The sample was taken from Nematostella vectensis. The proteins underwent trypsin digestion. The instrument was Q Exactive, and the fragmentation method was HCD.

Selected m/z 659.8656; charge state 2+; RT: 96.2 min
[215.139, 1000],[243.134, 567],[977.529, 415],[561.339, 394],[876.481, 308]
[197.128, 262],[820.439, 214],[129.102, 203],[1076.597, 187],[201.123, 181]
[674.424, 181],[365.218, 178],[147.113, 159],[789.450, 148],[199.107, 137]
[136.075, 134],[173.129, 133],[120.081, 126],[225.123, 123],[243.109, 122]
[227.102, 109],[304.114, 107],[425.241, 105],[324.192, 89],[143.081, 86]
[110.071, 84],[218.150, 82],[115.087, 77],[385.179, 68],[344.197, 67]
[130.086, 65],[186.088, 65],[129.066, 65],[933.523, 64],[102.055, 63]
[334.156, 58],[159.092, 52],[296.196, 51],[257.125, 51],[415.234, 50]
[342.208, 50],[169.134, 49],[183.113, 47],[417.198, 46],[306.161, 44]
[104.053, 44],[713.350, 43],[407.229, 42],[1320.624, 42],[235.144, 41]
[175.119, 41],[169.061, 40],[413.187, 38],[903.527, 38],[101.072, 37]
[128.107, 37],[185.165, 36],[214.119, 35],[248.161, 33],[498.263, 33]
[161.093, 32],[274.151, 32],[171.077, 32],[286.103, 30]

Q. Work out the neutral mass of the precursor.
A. 1317.717 Da, found by subtracting 1.00728 from the m/z and multiplying the difference by 2.

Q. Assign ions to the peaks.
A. 147.113 = y1 +K, 218.150 = y2 +A, 365.218 = y3 +F, 561.339 = y5 +PV, 674.424 = y6 +L, 789.450 = y7 +D, 876.481 = y8 +S, 977.529 = y9 +T, 1076.597 = y10 +V, 243.134 = b2 +EI, 129.102 = y1-H2O, 130.086 = y1-NH3, 201.123 = y2-NH3, 225.123 = b2-H2O, 324.192 = b3-H2O, 425.241 = b4-H2O, 102.055 = a1, 215.139 = a2, 169.134 = internal-PV-CO, 197.128 = internal-PV, 286.103 = internal-TSD-H2O, 304.114 = internal-TSD, 344.197 = internal-PVF, 415.234 = internal-PVFA, 417.198 = internal-TSDL, 120.081 = imm. F

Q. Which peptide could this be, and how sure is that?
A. {"EIVTSDLPVFAK": "very strong, 99%"}

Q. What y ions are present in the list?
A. y1, y2, y3, y5, y6, y7, y8, y9 and y10.